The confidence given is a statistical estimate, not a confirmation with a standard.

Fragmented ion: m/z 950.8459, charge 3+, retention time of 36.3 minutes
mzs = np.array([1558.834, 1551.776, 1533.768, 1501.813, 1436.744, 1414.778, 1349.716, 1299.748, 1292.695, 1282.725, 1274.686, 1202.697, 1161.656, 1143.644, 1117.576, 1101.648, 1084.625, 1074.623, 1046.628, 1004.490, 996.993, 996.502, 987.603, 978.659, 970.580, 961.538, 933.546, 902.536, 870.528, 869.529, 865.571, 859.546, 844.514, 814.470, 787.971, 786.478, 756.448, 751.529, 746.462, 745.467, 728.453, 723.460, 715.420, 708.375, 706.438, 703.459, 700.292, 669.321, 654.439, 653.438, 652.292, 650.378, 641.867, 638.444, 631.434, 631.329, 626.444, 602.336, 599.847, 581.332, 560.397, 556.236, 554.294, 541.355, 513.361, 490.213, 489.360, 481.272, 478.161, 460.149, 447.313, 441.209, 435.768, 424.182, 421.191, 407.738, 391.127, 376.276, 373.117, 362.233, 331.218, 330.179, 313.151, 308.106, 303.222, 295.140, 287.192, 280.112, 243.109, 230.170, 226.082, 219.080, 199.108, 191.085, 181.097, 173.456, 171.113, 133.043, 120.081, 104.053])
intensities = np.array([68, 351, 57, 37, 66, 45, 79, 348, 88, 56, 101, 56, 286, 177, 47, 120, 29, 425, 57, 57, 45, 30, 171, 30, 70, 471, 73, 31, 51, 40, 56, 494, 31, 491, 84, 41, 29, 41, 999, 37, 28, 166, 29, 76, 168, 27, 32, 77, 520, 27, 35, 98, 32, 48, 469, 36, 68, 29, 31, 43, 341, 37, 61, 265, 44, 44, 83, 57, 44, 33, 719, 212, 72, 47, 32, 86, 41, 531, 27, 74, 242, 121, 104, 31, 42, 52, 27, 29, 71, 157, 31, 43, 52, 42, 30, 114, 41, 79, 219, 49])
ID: (tmt)-TPLIC(cam)FLSMGSDPTNQIDALAK(tmt) (near certain, 99%)
PTMs: a TMT 6/10/11-plex tag on the N-terminus, carbamidomethylation on C5 and a TMT 6/10/11-plex tag on K22 | Mass error: +3.0 ppm | Explained intensity: 82% | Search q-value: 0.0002 | Taxon: Homo sapiens | Order taken from the database: P2-L3
Peak assignments: y5 at 746.462, y2 at 447.313, y1 at 376.276, b4 at 654.439, y6 at 859.546, b5 at 814.470, b6 at 961.538, y4 at 631.434, b7 at 1074.623, b12 at 1551.776, y10 at 1299.748, y3 at 560.397, b8 at 1161.656, b3 at 541.355, b1 at 331.218, imm F at 120.081, PTNQ internal at 441.209, b8-H2O at 1143.644, y7 at 987.603, cleaved tag at 230.170, y8 at 1101.648, PTN internal at 313.151, b9-H2O at 1274.686, y10 2+ at 650.378, b9 at 1292.695, b10 at 1349.716, imm C(cam) at 133.043, PTNQID internal at 669.321, a6 at 933.546, NQ internal at 243.109, y7-NH3 at 970.580, a4 at 626.444, y13 at 1558.834, b11 at 1436.744, PTNQI internal at 554.294, a7 at 1046.628, b12-H2O at 1533.768, y9 at 1202.697, y10-NH3 at 1282.725, PT internal at 199.108, PTN-H2O internal at 295.140, imm M at 104.053, y11 at 1414.778, a3 at 513.361, SM internal at 219.080, SM-CO internal at 191.085, a1 at 303.222, PT-CO internal at 171.113, a5 at 786.478, MGSD internal at 391.127, y12 at 1501.813, PLIC(cam)F internal at 631.329, IC(cam)F internal at 421.191, y10-NH3 2+ at 641.867, C(cam)F internal at 308.106, PT-H2O internal at 181.097, y8-NH3 at 1084.625, C(cam)F-CO internal at 280.112, y5-H2O at 728.453

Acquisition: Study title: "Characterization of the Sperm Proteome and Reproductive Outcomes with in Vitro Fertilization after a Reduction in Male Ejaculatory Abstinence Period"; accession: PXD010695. This sample is of Homo sapiens origin. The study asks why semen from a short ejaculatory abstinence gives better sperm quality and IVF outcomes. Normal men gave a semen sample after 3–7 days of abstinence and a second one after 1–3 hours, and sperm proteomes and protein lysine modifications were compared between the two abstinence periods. Experimental condition: material: sperm from semen; clinical group: normal. Cleaved with trypsin. Tandem mass spectra were obtained on Orbitrap Fusion by means of HCD fragmentation.